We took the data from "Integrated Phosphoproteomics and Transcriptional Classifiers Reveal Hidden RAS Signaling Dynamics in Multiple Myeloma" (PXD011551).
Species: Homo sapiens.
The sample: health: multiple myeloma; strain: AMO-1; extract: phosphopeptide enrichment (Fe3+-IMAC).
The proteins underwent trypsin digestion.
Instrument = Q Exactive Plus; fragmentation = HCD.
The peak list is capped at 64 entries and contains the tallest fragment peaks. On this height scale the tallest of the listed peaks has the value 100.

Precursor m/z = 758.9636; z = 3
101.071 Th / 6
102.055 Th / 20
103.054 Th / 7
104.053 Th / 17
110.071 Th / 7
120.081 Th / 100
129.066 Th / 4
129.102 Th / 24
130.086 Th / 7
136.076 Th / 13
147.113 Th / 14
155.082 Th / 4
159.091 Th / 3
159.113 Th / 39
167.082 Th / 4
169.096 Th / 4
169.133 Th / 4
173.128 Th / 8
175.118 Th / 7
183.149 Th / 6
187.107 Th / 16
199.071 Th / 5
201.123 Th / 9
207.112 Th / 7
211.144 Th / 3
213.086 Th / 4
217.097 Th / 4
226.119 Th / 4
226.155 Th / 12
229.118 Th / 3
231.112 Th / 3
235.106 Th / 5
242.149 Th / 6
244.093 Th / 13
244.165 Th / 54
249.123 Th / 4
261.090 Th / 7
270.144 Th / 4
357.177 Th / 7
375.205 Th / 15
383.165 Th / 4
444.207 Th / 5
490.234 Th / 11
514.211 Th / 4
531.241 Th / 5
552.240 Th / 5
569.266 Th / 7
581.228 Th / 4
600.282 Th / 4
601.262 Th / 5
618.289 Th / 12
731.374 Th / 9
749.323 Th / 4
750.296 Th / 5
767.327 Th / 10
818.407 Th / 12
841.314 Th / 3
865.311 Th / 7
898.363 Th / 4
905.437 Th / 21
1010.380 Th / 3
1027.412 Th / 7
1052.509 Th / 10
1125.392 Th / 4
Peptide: SVAS[Phospho]NQS[Phospho]EMEFSSLQDMPK [0.90]; else S[Phospho]VASNQS[Phospho]EMEFSSLQDMPK [0.05]
Formula: C87H141N23O40P2S2 | Monoisotopic mass: 2273.8623 Da | Precursor mass error: +2.9 ppm | Backbone bonds with an ion: 10 of 18 | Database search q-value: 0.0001 | Source protein: Cell cycle and apoptosis regulator protein 2 (CCAR2, Q8N163) | Location: 675-693 | Species: Homo sapiens | Precursor neutral mass: 2273.869 Da | Residues the ladder does not order: S1-V2, A3-E10
Marked peaks under the best match:
101.071 Th / 6 imm. Q
102.055 Th / 20 imm. E
103.054 Th / 7 n/a
104.053 Th / 17 imm. M
110.071 Th / 7 n/a
120.081 Th / 100 imm. F
129.066 Th / 4 n/a
129.102 Th / 24 y1-H2O
130.086 Th / 7 y1-NH3
136.076 Th / 13 n/a
147.113 Th / 14 y1
155.082 Th / 4 n/a
159.091 Th / 3 n/a
159.113 Th / 39 a2
167.082 Th / 4 n/a
169.096 Th / 4 b2-H2O
169.133 Th / 4 n/a
173.128 Th / 8 internal SL-CO
175.118 Th / 7 n/a
183.149 Th / 6 n/a
187.107 Th / 16 b2
199.071 Th / 5 n/a
201.123 Th / 9 internal SL
207.112 Th / 7 internal FS-CO
211.144 Th / 3 n/a
213.086 Th / 4 n/a
217.097 Th / 4 internal FS-H2O
226.119 Th / 4 n/a
226.155 Th / 12 y2-H2O
229.118 Th / 3 n/a
231.112 Th / 3 n/a
235.106 Th / 5 internal FS
242.149 Th / 6 internal LQ
244.093 Th / 13 internal QD
244.165 Th / 54 y2
249.123 Th / 4 n/a
261.090 Th / 7 internal EM
270.144 Th / 4 n/a
357.177 Th / 7 internal LQD
375.205 Th / 15 y3
383.165 Th / 4 n/a
444.207 Th / 5 internal SLQD
490.234 Th / 11 y4
514.211 Th / 4 n/a
531.241 Th / 5 n/a
552.240 Th / 5 n/a
569.266 Th / 7 b6-H3PO4
581.228 Th / 4 n/a
600.282 Th / 4 y5-H2O
601.262 Th / 5 y5-NH3
618.289 Th / 12 y5
731.374 Th / 9 y6
749.323 Th / 4 n/a
750.296 Th / 5 n/a
767.327 Th / 10 n/a
818.407 Th / 12 y7
841.314 Th / 3 n/a
865.311 Th / 7 b8-H3PO4
898.363 Th / 4 n/a
905.437 Th / 21 y8
1010.380 Th / 3 n/a
1027.412 Th / 7 n/a
1052.509 Th / 10 y9
1125.392 Th / 4 b10-H3PO4